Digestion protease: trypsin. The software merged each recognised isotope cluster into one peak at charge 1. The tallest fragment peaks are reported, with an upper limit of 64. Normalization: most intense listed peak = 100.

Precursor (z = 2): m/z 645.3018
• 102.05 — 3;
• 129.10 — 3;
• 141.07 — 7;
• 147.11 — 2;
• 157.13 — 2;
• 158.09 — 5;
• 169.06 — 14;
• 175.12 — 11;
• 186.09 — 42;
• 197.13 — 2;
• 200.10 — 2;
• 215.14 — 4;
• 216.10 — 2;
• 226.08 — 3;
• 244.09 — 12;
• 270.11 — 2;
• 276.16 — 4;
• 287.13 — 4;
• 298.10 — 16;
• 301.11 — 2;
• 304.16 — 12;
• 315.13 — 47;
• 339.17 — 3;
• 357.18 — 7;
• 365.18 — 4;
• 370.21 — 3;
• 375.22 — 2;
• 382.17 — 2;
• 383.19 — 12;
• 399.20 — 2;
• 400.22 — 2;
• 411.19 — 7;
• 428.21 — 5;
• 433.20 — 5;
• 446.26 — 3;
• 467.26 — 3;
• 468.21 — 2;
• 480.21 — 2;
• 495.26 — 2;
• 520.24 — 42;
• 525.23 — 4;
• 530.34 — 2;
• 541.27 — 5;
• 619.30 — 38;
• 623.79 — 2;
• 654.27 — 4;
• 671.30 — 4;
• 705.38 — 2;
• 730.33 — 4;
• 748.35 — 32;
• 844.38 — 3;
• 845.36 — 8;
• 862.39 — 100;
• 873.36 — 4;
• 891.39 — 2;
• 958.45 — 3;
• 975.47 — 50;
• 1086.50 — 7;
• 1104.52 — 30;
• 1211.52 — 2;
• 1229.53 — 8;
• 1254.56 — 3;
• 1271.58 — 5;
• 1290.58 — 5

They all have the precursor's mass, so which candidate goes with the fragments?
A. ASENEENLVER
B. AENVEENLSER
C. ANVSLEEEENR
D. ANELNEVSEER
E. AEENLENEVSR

Answer: D

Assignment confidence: 99%
Ions assigned:
102.05 imm E
158.09 a_2
169.06 b_2-NH3
175.12 y_1
186.09 b_2
216.10 internal NE-CO
226.08 internal NE-H2O
244.09 internal NE
287.13 a_3
298.10 b_3-NH3
304.16 y_2
315.13 b_3
339.17 internal NEL-H2O
357.18 internal NEL
400.22 a_4
411.19 b_4-NH3
428.21 b_4
433.20 y_3
520.24 y_4
525.23 b_5-NH3
619.30 y_5
654.27 b_6-NH3
671.30 b_6
730.33 y_6-H2O
748.35 y_6
844.38 y_7-H2O
845.36 y_7-NH3
862.39 y_7
958.45 y_8-NH3
975.47 y_8
1086.50 y_9-H2O
1104.52 y_9